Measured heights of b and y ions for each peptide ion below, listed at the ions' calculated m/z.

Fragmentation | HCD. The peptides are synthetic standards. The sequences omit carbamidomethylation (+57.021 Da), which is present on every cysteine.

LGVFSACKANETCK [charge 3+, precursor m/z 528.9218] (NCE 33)
147.113 = 17 [y1] | 171.113 = 26 [b2] | 270.181 = 15 [b3] | 307.143 = 22 [y2]
408.191 = 17 [y3] | 425.708 = 3 [y7²⁺] | 505.723 = 26 [y8²⁺] | 537.234 = 7 [y4]
541.242 = 26 [y9²⁺] | 584.758 = 75 [y10²⁺] | 651.277 = 19 [y5] | 658.292 = 100 [y11²⁺]
707.826 = 17 [y12²⁺] | 722.314 = 38 [y6] | 736.337 = 66 [y13²⁺] | 850.409 = 19 [y7]
1010.439 = 21 [y8] | 1081.476 = 14 [y9] | 1168.509 = 12 [y10] | 1315.577 = 3 [y11]

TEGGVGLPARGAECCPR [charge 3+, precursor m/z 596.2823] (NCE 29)
175.119 = 1 [y1] | 231.098 = 19 [b2] | 272.172 = 1 [y2] | 288.119 = 2 [b3]
345.140 = 4 [b4] | 444.209 = 2 [b5] | 587.266 = 20 [y10²⁺] | 592.233 = 1 [y4]
643.808 = 5 [y11²⁺] | 672.319 = 49 [y12²⁺] | 721.853 = 8 [y13²⁺] | 750.364 = 12 [y14²⁺]
778.875 = 100 [y15²⁺] | 843.396 = 5 [y16²⁺]

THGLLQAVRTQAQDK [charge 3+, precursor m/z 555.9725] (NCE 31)
147.113 = 12 [y1] | 239.114 = 51 [b2] | 262.140 = 10 [y2] | 296.135 = 7 [b3]
325.685 = 1 [b6²⁺] | 361.203 = 1 [b7²⁺] | 390.198 = 2 [y3] | 409.219 = 3 [b4]
423.725 = 1 [y7²⁺] | 461.235 = 3 [y4] | 473.259 = 1 [y8²⁺] | 508.778 = 2 [y9²⁺]
572.807 = 6 [y10²⁺] | 603.341 = 3 [b11²⁺] | 629.349 = 14 [y11²⁺] | 638.860 = 3 [b12²⁺]
650.362 = 1 [b6] | 685.891 = 8 [y12²⁺] | 690.342 = 2 [y6] | 702.889 = 2 [b13²⁺]
714.402 = 100 [y13²⁺] | 721.399 = 2 [b7] | 760.402 = 4 [b14²⁺] | 782.931 = 2 [y14²⁺]
846.443 = 2 [y7] | 945.511 = 2 [y8] | 1016.548 = 3 [y9] | 1144.607 = 2 [y10]
1276.712 = 1 [b12]

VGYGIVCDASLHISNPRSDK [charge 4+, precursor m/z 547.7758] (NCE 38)
147.113 = 64 [y1] | 157.097 = 25 [b2] | 169.096 = 25 [y4³⁺] | 527.275 = 49 [y9²⁺]
533.923 = 10 [y14³⁺] | 583.817 = 16 [y10²⁺] | 602.326 = 47 [y5] | 627.333 = 20 [y11²⁺]
662.852 = 32 [y12²⁺] | 716.369 = 32 [y6] | 720.365 = 38 [y13²⁺] | 800.381 = 85 [y14²⁺]
803.401 = 100 [y7] | 849.915 = 10 [y15²⁺] | 916.485 = 72 [y8] | 1053.544 = 58 [y9]
1253.660 = 11 [y11]